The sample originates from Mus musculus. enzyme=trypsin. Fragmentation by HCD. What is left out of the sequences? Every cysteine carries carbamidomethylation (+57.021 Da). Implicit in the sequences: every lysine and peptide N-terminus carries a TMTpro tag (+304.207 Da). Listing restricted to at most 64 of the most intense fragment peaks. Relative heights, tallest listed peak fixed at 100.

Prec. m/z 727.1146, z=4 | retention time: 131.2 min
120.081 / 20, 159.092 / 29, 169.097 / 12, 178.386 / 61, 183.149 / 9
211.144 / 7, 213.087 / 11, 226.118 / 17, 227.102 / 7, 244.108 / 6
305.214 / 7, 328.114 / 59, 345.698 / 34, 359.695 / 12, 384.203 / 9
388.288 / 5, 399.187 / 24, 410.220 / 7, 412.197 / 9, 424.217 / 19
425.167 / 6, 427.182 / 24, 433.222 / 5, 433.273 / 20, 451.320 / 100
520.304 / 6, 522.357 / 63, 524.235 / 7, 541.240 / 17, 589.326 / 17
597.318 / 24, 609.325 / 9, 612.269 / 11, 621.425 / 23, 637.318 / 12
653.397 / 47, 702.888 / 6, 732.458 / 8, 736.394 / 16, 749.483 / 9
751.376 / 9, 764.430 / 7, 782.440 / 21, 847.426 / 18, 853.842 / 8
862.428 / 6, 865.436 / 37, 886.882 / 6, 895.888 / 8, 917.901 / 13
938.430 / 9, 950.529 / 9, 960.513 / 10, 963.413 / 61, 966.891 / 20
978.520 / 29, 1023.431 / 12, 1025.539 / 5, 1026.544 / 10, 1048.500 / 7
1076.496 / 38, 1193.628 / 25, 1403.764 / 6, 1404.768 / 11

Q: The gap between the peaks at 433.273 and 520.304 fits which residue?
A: Taking the difference yields 87.031, in agreement with serine (S), residue mass 87.032.

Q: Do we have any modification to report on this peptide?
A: Yes, this peptide has phosphorylation on S3.

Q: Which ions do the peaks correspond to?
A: 451.320: y1 +K, 522.357: y2 +A, 653.397: y3 +M, 782.440: y4 +E, 1025.539: y6 +GW, 1193.628: y8 +PA, 597.318: y8++, 1403.764: y10 +PL, 433.273: b1 +Q, 520.304: b2 +S, 963.413: b5 +S[+79.9663]FE, 1076.496: b6 +I, 764.430: y4-H2O, 589.326: b3-H3PO4, 736.394: b4-H3PO4, 865.436: b5-H3PO4, 978.520: b6-H3PO4, 1048.500: a6, 169.097: int(PA), 183.149: int(IP-CO), 211.144: int(IP), 213.087: int(PD), 226.118: int(PAG), 244.108: int(GW), 328.114: int(PDD), 412.197: int(PAGW), 427.182: int(PDDV), 524.235: int(PDDVP), 541.240: int(PAGWE), 637.318: int(PDDVPL), 120.081: imm. F, 159.092: imm. W, 305.214: intact tag

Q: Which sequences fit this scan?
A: QSS[+79.9663]FEIPDDVPLPAGWEMAK (confidence 90%) / QS[+79.9663]SFEIPDDVPLPAGWEMAK (confidence 5%)
The doubt is over which residue is modified.

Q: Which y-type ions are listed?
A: y1, y2, y3, y4, y6, y8 and y10.

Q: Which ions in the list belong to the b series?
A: b1, b2, b5 and b6.

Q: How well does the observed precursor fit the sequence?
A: The m/z should be 727.1139 in theory, so the error is +0.9 ppm.